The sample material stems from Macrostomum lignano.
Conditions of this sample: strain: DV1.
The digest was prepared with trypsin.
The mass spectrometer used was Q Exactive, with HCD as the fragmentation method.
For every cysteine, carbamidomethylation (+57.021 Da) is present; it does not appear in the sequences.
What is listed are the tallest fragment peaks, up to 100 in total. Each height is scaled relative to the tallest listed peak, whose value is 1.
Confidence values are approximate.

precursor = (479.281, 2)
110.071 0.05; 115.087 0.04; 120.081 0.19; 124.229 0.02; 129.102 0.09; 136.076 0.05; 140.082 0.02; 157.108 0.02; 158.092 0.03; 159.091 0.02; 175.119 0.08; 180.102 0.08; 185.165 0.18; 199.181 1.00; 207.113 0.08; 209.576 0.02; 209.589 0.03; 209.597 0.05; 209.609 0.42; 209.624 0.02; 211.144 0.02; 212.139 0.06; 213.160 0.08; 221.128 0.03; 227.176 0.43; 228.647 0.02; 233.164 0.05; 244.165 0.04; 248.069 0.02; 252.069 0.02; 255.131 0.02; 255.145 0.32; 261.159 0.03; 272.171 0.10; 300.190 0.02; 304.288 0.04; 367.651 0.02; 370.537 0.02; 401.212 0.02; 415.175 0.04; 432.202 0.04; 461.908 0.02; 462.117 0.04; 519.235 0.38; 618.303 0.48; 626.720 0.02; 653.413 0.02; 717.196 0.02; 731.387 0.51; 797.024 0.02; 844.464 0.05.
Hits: {"LLIVSCPR": 0.99}
Formula: C42H76N12O11S; Monoisotopic mass: 956.5477 Da; Intensity explained: 69%; Bonds covered: 7 of 7; Precursor neutral mass: 956.547 Da; Order not shown by the fragments: none
Fragment matches: 175.12 -> y(1), 272.17 -> y(2), 432.20 -> y(3), 519.24 -> y(4), 618.30 -> y(5), 731.39 -> y(6), 844.46 -> y(7), 227.18 -> b(2), 157.11 -> y(1)-H2O, 158.09 -> y(1)-NH3, 255.15 -> y(2)-NH3, 415.18 -> y(3)-NH3, 199.18 -> a(2), 185.17 -> IV-CO internal, 213.16 -> IV internal, 248.07 -> SC internal, 300.19 -> IVS internal